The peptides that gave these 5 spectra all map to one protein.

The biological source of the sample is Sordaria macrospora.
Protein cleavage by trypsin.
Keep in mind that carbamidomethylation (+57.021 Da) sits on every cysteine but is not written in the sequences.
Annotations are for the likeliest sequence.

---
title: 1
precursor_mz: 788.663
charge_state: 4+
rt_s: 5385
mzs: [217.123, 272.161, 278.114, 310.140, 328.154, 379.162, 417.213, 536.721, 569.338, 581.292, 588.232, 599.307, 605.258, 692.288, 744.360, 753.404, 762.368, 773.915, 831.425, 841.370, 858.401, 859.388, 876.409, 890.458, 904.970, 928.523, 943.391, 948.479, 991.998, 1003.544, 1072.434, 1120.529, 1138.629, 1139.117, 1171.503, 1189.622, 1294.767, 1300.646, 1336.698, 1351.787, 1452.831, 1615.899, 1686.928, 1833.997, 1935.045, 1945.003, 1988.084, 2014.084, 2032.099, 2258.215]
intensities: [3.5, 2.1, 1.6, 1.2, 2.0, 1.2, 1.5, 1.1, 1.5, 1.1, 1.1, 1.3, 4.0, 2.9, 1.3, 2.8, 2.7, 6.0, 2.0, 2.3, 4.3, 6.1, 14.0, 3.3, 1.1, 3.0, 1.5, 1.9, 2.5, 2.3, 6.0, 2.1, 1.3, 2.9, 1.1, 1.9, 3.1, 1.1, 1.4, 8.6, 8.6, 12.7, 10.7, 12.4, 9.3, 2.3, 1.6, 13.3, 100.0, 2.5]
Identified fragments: 272.161 b3, 278.114 YN internal, 379.162 TYN internal, 417.213 PTFA internal, 569.338 y5, 581.292 b6-18, 599.307 b6, 605.258 PETYN internal, 744.360 b7-18, 762.368 b7, 858.401 b8-18, 859.388 b8-17, 876.409 b8, 928.523 y8, 1120.529 b10, 1138.629 y20(2+), 1294.767 y11, 1351.787 y12, 1452.831 y13, 1615.899 y14, 1686.928 y15, 1833.997 y16, 1935.045 y17, 2014.084 y18-18, 2032.099 y18, 2258.215 y20-18
Top candidate: LASPETYNPFPTFAYTGPLRPVYPLSPR, very strong

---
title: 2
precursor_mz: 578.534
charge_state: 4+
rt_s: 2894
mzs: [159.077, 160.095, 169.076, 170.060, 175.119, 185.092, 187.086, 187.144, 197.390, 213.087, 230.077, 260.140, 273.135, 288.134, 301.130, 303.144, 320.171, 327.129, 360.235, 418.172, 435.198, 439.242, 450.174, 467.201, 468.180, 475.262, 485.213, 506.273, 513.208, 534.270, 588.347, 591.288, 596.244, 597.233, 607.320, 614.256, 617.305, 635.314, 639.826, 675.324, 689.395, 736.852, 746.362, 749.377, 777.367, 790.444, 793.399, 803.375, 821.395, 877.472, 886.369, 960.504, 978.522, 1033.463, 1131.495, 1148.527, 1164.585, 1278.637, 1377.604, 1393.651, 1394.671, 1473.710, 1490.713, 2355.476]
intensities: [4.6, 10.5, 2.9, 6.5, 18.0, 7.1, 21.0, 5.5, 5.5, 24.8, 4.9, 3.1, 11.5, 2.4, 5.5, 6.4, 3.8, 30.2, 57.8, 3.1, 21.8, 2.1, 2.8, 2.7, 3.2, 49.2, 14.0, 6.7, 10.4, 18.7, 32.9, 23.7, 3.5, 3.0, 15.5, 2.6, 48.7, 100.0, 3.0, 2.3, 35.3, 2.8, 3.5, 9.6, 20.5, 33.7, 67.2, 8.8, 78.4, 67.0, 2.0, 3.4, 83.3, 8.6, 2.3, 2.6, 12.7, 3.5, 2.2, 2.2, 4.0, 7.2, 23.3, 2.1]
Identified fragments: 175.119 y1, 185.092 PD-28 internal, 213.087 PD internal, 230.077 DN internal, 260.140 TW-28 internal, 273.135 NW-28 internal, 288.134 TW internal, 301.130 NW internal, 303.144 b2-17, 320.171 b2, 327.129 PDN internal, 360.235 y3, 418.172 b3-17, 435.198 b3, 439.242 y8(2+), 475.262 y4, 506.273 a4, 513.208 WPDN internal, 534.270 b4, 588.347 y5, 607.320 a5, 614.256 PDNWT internal, 617.305 b5-18, 635.314 b5, 639.826 y11(2+), 689.395 y6, 736.852 y13-18(2+), 790.444 y7, 793.399 a6, 803.375 b6-18, 821.395 b6, 877.472 y8, 960.504 y9-18, 978.522 y9, 1278.637 y11, 1473.710 y13-17, 1490.713 y13
Top candidate: YRDVTWPDNWTSTTIDGKR, very strong

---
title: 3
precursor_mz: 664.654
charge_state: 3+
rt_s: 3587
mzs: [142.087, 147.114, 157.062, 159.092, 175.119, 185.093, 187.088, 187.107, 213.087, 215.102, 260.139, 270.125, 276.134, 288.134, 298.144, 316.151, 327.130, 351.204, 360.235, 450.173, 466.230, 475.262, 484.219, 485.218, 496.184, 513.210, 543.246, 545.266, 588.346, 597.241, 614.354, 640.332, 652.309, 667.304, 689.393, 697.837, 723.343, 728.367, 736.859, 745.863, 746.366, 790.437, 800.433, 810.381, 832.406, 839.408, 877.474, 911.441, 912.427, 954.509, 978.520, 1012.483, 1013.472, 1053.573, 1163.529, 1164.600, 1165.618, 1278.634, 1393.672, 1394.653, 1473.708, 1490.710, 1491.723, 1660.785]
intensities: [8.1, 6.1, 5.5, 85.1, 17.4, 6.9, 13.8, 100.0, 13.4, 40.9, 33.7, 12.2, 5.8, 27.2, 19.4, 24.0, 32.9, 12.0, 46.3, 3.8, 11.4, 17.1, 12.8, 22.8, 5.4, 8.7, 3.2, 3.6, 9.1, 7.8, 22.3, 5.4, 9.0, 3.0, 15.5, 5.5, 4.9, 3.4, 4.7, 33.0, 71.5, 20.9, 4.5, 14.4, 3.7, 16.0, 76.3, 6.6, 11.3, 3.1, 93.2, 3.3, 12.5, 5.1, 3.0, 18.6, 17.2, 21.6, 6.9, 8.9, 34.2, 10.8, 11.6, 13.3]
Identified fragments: 159.092 immonium W, 175.119 y1, 185.093 PD-28 internal, 187.107 a2, 213.087 PD internal, 215.102 b2, 260.139 TW-28 internal, 270.125 TW-18 internal, 288.134 TW internal, 316.151 b3, 327.130 PDN internal, 360.235 y3, 475.262 y4, 484.219 b4-18, 513.210 WPDN internal, 588.346 y5, 689.393 y6, 736.859 y13-18(2+), 745.863 y13(2+), 790.437 y7, 877.474 y8, 978.520 y9, 1164.600 y10, 1278.634 y11, 1393.672 y12, 1473.708 y13-17, 1490.710 y13, 1491.723 y13 iso1
Top candidate: DVTWPDNWTSTTIDGKR, very strong

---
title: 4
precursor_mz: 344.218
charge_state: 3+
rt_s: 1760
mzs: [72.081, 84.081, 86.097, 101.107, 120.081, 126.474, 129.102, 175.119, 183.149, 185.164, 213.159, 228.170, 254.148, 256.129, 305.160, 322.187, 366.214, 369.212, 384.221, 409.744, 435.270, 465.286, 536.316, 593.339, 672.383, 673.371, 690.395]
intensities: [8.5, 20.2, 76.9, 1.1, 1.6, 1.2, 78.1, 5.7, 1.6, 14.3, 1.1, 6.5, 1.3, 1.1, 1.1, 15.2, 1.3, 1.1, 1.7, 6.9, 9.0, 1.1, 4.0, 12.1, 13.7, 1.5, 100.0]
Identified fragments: 72.081 immonium V, 84.081 immonium K-17, 86.097 immonium L/I, 101.107 immonium K, 120.081 immonium F, 175.119 y1, 185.164 a2, 213.159 b2, 228.170 VK internal, 256.129 PGT internal, 305.160 y2-17, 322.187 y2, 369.212 PGTL internal, 384.221 KPGT internal, 409.744 y7(2+), 435.270 y3, 536.316 y4, 593.339 y5, 672.383 y6-18, 673.371 y6-17, 690.395 y6
Top candidate: LVKPGTLFR, very strong

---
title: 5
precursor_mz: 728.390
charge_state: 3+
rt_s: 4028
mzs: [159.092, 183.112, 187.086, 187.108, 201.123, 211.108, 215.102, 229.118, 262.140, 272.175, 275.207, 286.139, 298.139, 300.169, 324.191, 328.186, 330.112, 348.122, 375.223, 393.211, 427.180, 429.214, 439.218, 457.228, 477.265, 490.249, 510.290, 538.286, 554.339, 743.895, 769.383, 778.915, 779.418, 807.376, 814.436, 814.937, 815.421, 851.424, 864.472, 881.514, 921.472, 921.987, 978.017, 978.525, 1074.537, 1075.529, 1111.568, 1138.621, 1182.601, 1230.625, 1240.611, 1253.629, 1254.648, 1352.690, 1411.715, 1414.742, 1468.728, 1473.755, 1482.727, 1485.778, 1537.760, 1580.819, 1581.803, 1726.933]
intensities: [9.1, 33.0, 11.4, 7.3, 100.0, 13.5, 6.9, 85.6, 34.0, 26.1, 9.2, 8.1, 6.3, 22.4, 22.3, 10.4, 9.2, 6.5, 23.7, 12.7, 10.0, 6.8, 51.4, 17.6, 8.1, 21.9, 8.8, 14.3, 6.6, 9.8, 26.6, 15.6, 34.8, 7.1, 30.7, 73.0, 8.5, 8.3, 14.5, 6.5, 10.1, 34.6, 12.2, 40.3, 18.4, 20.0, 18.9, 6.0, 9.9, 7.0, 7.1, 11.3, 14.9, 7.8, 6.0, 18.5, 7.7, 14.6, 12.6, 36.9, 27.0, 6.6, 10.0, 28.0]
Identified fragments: 187.108 DV-28 internal, 201.123 a2, 211.108 b2-18, 215.102 DV internal, 229.118 b2, 262.140 y2, 286.139 DVA internal, 324.191 b3-18, 328.186 VLD internal, 375.223 y3, 439.218 b4-18, 457.228 b4, 490.249 y4, 538.286 b5-18, 778.915 y15(2+), 807.376 y7, 814.436 y16(2+), 921.472 y18(2+), 978.017 y19(2+), 1074.537 y10, 1230.625 y11, 1414.742 y13, 1485.778 y14, 1726.933 y17
Top candidate: EVLDVAAAAIRPGITTDDLDK, very strong
Apparently also in the isolation window: LWEAM(ox)PAEEFIQM(ox)VSDKK (3+), giving 275.207 y2, 300.169 b2, 429.214 b3, 477.265 y4, 851.424 y7, 1537.760 y13

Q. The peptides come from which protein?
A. Methionine aminopeptidase (SMACR_05865, A0A8S8ZI59).

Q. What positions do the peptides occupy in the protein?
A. LASPETYNPFPTFAYTGPLRPVYPLSPR (57-84), EVLDVAAAAIRPGITTDDLDK (132-152), LVKPGTLFR (249-257), YRDVTWPDNWTSTTIDGKR (322-340), DVTWPDNWTSTTIDGKR (324-340).

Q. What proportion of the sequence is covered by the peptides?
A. Coverage by residue: 77 of 378 (20%).